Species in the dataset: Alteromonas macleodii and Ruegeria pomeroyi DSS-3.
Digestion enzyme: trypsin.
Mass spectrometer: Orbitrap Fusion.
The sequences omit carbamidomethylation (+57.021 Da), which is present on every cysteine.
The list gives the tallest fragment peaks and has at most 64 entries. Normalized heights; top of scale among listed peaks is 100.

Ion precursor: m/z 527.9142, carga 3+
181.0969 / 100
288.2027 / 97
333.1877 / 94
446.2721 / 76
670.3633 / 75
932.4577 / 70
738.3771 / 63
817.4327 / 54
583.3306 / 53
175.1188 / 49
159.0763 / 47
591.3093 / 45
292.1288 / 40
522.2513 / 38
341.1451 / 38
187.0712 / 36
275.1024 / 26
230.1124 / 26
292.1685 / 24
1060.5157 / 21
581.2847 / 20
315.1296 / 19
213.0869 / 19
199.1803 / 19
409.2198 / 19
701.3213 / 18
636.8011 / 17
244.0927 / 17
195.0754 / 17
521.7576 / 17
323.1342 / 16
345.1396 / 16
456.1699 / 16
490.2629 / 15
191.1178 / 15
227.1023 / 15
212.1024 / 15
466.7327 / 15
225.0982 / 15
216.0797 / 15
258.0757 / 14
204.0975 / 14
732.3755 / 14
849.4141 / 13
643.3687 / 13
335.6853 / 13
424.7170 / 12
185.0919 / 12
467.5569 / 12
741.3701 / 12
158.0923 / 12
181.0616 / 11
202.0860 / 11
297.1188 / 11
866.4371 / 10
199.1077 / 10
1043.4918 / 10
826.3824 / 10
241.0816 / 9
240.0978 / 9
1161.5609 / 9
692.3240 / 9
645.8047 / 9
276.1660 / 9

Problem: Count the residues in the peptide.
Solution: It contains 13 residues.

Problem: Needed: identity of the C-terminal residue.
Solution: Arginine (R).

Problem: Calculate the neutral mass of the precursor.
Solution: Subtract 1.00728 from the m/z and multiply the result by 3: 1580.721 Da.

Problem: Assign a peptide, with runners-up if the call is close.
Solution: YQETQDFSHLGTR, 99%

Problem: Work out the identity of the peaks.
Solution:
158.0923: y1-NH3
159.0763: int GT
175.1188: y1
212.1024: int TQ-H2O
225.0982: int SH
230.1124: int TQ
244.0927: int QD
275.1024: b2-NH3
276.1660: y2
292.1288: b2
292.1685: y5 2+
333.1877: y3
335.6853: y6 2+
345.1396: int TQD
409.2198: y7 2+
446.2721: y4
466.7327: y8 2+
521.7576: y9-H2O 2+
522.2513: y9-NH3 2+
581.2847: y10 2+
583.3306: y5
636.8011: y11-H2O 2+
645.8047: y11 2+
670.3633: y6
701.3213: y12-NH3 2+
817.4327: y7
932.4577: y8
1043.4918: y9-NH3
1060.5157: y9
1161.5609: y10

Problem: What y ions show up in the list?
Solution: y1, y2, y3, y4, y5, y6, y7, y8, y9, y10 and y11.

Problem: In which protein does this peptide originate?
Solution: Aspartyl/glutamyl-tRNA(Asn/Gln) amidotransferase subunit B (gatB, Q5LPK1, Ruegeria pomeroyi), residues 227 to 239.